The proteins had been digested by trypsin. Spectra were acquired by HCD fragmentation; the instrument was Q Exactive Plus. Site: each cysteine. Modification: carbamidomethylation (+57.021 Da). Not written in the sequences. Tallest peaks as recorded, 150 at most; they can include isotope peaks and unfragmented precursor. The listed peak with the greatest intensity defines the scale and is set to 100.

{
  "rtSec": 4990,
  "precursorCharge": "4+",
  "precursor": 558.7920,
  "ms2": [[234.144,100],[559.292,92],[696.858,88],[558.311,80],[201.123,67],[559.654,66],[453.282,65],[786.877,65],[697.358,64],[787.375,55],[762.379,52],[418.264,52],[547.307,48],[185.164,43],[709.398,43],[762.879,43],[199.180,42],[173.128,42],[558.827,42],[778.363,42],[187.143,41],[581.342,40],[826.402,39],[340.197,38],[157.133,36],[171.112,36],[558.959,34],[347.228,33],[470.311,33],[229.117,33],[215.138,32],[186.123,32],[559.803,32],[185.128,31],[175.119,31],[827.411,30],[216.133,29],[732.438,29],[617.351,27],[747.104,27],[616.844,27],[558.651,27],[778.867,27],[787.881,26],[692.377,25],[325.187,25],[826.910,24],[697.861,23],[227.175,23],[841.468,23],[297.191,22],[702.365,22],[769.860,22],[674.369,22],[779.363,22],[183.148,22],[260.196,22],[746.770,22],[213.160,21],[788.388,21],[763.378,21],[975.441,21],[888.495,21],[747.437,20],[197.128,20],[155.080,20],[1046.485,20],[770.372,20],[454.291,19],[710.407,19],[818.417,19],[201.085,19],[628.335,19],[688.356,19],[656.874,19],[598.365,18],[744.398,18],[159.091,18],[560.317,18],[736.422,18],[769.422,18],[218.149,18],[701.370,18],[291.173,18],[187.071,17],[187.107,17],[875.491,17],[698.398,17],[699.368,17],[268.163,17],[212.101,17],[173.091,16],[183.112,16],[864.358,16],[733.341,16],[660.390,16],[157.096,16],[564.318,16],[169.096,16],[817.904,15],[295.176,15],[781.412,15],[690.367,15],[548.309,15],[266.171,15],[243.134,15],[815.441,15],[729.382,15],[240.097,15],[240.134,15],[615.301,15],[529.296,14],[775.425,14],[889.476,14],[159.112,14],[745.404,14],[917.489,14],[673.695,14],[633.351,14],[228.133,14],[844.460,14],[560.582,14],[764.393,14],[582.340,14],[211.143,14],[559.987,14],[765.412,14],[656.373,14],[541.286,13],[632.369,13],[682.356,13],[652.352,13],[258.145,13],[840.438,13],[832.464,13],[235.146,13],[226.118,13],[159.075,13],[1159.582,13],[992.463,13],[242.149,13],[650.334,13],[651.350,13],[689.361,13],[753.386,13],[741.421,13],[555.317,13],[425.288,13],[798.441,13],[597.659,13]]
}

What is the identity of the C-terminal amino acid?
Residue: lysine (K).

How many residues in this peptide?
Peptide length = 20 residues.

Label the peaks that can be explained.
234.14 y2+, 347.23 y3+, 418.26 y4+, 547.31 y5+, 660.39 y6+, 616.84 y11++, 696.86 y12++, 762.38 y13++, 826.40 y14++, 186.12 b2+, 340.20 b4+, 453.28 b5+, 581.34 b6+, 291.17 b6++, 709.40 b7+, 840.44 b8+, 786.88 b14++, 216.13 y2-H2O+, 201.12 y4-NH3++, 529.30 y5-H2O+, 169.10 b2-NH3+, 564.32 b6-NH3+, 778.36 b14-NH3++, 425.29 a5+, 155.08 internal-GP, 157.13 internal-AL-CO, 171.11 internal-GL, 173.09 internal-EA-CO, 185.13 internal-AL, 201.09 internal-EA, 212.10 internal-GPG, 215.14 internal-IE-CO, 229.12 internal-DI, 242.15 internal-LQ, 243.13 internal-IE, 268.16 internal-PGL, 325.19 internal-GPGL, 235.15 y2+ 13C, 548.31 y5+ 13C, 582.34 b6+ 13C, 617.35 y11++ 13C, 697.36 y12++ 13C, 697.86 y12++ 13C2, 710.41 b7+ 13C, 762.88 y13++ 13C, 763.38 y13++ 13C2, 778.87 b14-NH3++ 13C, 779.36 b14-NH3++ 13C2, 787.38 b14++ 13C, 787.88 b14++ 13C2, 788.39 b14++ 13C3, 826.91 y14++ 13C, 827.41 y14++ 13C2

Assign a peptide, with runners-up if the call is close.
KGPGLQQMCLRTSDIEALSK
Confidence: 0.99
Alternative assignments: none found